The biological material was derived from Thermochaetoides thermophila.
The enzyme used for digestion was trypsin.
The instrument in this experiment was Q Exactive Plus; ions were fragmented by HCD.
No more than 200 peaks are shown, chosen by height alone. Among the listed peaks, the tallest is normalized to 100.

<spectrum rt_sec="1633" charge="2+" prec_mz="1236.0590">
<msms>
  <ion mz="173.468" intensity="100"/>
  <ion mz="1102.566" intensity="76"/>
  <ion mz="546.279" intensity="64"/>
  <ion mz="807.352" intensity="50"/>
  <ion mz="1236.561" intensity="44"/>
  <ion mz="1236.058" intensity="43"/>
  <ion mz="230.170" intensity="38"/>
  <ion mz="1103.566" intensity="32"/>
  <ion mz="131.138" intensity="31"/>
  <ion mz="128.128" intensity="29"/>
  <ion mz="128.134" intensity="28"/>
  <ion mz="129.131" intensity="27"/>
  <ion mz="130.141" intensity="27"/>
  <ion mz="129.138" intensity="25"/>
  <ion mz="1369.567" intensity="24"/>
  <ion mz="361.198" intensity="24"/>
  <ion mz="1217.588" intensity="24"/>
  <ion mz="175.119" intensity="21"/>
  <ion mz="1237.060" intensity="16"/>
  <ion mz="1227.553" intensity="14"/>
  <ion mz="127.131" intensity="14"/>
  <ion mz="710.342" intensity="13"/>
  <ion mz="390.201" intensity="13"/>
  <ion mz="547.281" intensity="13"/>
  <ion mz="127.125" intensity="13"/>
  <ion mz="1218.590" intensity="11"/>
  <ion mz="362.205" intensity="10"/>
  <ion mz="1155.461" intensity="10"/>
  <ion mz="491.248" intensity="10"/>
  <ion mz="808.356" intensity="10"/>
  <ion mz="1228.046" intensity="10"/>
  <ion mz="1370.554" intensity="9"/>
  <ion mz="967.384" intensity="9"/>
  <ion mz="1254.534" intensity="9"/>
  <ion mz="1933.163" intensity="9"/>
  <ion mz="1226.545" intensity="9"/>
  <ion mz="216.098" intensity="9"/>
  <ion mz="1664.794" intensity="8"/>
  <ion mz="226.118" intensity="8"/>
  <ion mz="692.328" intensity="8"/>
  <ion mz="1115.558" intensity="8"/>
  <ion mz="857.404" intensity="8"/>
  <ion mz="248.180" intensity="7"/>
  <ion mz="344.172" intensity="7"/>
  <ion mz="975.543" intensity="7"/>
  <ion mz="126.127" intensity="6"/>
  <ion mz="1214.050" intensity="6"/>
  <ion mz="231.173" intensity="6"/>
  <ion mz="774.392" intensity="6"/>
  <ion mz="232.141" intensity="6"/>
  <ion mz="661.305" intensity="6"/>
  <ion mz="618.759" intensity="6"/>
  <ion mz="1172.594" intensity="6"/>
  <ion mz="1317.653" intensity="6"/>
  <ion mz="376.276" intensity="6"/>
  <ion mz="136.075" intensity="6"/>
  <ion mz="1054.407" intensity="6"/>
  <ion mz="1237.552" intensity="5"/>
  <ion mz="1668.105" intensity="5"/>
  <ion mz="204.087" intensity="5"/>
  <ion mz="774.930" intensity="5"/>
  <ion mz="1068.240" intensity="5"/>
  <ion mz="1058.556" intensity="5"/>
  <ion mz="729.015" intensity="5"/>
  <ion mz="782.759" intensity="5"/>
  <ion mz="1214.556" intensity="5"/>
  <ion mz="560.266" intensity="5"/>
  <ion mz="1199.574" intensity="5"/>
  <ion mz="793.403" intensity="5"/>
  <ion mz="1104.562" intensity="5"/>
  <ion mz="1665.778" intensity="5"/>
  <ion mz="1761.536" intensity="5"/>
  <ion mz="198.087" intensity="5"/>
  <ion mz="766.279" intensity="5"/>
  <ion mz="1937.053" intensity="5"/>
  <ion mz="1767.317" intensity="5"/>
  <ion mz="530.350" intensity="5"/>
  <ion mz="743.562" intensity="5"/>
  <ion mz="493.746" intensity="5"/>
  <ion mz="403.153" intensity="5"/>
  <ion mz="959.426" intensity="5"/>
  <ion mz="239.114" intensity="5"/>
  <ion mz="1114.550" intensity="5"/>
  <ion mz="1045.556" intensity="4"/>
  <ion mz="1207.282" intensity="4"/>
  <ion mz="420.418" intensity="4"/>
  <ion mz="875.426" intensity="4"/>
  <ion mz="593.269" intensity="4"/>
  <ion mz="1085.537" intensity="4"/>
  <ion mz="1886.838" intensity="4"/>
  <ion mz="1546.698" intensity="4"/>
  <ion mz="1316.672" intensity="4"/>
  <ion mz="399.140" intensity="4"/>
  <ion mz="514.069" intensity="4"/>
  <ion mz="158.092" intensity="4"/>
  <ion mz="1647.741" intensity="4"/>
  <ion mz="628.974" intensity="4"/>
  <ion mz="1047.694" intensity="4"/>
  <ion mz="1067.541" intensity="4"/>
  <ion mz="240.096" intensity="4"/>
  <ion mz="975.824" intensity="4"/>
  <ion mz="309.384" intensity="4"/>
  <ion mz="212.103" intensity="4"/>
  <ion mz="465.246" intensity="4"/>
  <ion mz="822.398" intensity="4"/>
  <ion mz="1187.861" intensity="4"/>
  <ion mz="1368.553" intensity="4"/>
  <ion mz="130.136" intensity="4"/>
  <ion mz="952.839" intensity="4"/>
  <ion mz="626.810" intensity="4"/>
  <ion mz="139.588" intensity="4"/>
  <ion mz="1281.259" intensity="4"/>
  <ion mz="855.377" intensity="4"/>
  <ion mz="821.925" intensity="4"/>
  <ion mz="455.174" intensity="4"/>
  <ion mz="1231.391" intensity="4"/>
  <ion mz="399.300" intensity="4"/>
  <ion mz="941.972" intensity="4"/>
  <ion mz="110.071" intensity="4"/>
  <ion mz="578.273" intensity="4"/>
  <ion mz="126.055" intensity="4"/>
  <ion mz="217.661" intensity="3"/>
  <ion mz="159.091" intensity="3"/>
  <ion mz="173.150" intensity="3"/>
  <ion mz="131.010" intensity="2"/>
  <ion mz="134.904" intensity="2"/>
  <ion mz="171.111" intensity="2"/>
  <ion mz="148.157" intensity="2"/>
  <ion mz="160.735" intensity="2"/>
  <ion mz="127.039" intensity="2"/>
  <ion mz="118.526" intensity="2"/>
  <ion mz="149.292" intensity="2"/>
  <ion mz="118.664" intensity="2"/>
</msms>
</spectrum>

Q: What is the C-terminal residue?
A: Arginine, written R.

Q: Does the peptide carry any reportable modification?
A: Yes. On the peptide: a TMT 6/10/11-plex tag on the N-terminus, carbamidomethylation on C1, deamidation on N6, carbamidomethylation on C7 and deamidation on N11.

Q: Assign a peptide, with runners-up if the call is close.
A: [TMT6plex]-C[Carbamidomethyl]TSGGN[Deamidated]C[Carbamidomethyl]STVN[Deamidated]GAVTIDANWR
Est. probability: 0.99

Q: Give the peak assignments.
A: y10 (1102.566), y4 (546.279), b6 (807.352), precursor^2 13C (1236.561), precursor^2 (1236.058), whole tag (230.170), y10 13C (1103.566), reporter (131.138), reporter (128.128), reporter (128.134), reporter (129.131), reporter (130.141), reporter (129.138), b11 (1369.567), y2 (361.198), y11 (1217.588), y1 (175.119), precursor^2 13C2 (1237.060), precursor-NH3^2 (1227.553), reporter (127.131), b1 (390.201), y4 13C (547.281), reporter (127.125), y11 13C (1218.590), b9 (1155.461), b2 (491.248), b6 13C (808.356), precursor-NH3^2 13C (1228.046), b7 (967.384), b10 (1254.534), y15 (1664.794), b5 (692.328), y2-NH3 (344.172), reporter (126.127), whole tag 13C (231.173), y6 (774.392), y5 (661.305), b8 (1054.407), precursor^2 13C3 (1237.552), b3-H2O (560.266), y11-H2O (1199.574), y10 13C2 (1104.562), y9 (1045.556), y7 (875.426), y10-NH3 (1085.537), y12 (1316.672), y1-NH3 (158.092), y15-NH3 (1647.741), reporter (130.136), b3 (578.273), immonium W (159.091), int. AV (171.111)

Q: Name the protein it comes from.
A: Glucanase (CTHT_0031000, G0S477, Chaetomium thermophilum), residues 37 to 57.

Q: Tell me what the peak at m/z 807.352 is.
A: Ion b6 is the peak at m/z 807.352: the first 6 residues (CTSGGN), charge 1+.

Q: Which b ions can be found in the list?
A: b1, b2, b3, b5, b6, b7, b8, b9, b10 and b11.

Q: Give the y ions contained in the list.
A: y1, y2, y4, y5, y6, y7, y9, y10, y11, y12 and y15.